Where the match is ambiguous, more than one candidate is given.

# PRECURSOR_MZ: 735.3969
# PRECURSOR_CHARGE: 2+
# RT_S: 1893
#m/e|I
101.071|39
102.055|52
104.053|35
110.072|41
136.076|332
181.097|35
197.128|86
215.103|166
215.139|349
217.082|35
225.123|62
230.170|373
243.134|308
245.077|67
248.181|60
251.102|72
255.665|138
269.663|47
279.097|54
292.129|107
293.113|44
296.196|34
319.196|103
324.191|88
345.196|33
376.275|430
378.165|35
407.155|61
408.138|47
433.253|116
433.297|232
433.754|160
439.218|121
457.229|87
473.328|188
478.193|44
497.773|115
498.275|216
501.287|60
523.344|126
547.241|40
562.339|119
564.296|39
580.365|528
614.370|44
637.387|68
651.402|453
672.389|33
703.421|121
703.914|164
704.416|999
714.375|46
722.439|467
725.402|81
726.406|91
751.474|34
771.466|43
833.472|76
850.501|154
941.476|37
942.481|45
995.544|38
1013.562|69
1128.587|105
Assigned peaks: 376.275 = y1 +K[TMT6plex] | 523.344 = y2 +F | 580.365 = y3 +G | 651.402 = y4 +A | 722.439 = y5 +A | 850.501 = y6 +Q | 1013.562 = y7 +Y | 1128.587 = y8 +D | 243.134 = b2 +EI | 457.229 = b4 +VD | 833.472 = y6-NH3 | 225.123 = b2-H2O | 324.191 = b3-H2O | 439.218 = b4-H2O | 102.055 = a1 | 215.139 = a2 | 215.103 = int VD | 251.102 = int DY-CO | 279.097 = int DY | 292.129 = int YQ | 378.165 = int VDY | 407.155 = int DYQ | 478.193 = int DYQA | 101.071 = immonium Q | 136.076 = immonium Y | 230.170 = tag ion
Leading candidate: EIVDYQAAGFK[TMT6plex]
Match confidence: very strong, 99%
PTMs: a TMT 6/10/11-plex tag on K11 | Chemical formula: C65[13C]4H105N14[15N]O20 | Calculated mass: 1468.7765 Da | Bond coverage: 9 of 10 | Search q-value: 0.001 | Protein match: Tripartite tricarboxylate transporter substrate binding protein (DQK91_02585, A0A6P1ZQS4) | Organism: Oceanidesulfovibrio marinus | Measured neutral mass: 1468.779 Da | Order not fixed by the main ion series: E1-I2

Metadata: The sample comes from Oceanidesulfovibrio marinus. Experimental condition: run type: fraction series; strain: CS1; material: cells. Protease for the digest: trypsin. Fragmentation: HCD; instrument: Q Exactive Plus.